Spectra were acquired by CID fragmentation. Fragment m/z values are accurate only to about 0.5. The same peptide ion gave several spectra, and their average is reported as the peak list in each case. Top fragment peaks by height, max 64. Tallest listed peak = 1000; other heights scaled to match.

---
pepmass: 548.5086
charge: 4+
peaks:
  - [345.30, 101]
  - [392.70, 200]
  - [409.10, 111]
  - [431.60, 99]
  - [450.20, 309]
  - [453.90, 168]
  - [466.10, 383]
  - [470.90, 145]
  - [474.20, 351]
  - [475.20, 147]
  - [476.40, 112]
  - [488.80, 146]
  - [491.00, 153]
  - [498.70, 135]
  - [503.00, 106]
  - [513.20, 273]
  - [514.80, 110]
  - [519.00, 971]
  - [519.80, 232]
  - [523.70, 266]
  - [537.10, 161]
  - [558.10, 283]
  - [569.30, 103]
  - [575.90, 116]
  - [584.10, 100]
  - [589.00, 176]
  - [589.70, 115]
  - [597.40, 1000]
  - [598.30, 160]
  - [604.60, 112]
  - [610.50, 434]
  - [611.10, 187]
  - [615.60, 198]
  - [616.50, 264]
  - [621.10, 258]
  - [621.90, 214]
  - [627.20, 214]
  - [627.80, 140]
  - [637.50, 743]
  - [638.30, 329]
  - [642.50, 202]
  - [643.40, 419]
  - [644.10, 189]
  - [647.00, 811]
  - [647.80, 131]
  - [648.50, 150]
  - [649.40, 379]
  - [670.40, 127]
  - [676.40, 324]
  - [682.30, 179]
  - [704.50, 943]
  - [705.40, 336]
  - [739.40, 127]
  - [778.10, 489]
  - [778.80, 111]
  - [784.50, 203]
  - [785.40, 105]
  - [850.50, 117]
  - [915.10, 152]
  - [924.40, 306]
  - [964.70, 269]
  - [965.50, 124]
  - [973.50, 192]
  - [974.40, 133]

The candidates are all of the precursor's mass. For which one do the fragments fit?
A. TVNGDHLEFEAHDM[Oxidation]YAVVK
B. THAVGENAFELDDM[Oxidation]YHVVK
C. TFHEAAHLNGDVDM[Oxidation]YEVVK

C, sequence TFHEAAHLNGDVDM[Oxidation]YEVVK.

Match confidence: 0.99
Explained peaks: 345.30 -> y3 +VVK, 474.20 -> y4 +E, 637.50 -> y5 +Y, 784.50 -> y6 +M[Oxidation], 450.20 -> y7++ +D, 597.40 -> b11++, 647.00 -> b12++ +V, 704.50 -> b13++ +D, 778.10 -> b14++ +M[Oxidation], 519.00 -> b14+++, 973.50 -> b17++ +YEV, 649.40 -> b17+++, 475.20 -> y4 13C, 785.40 -> y6 13C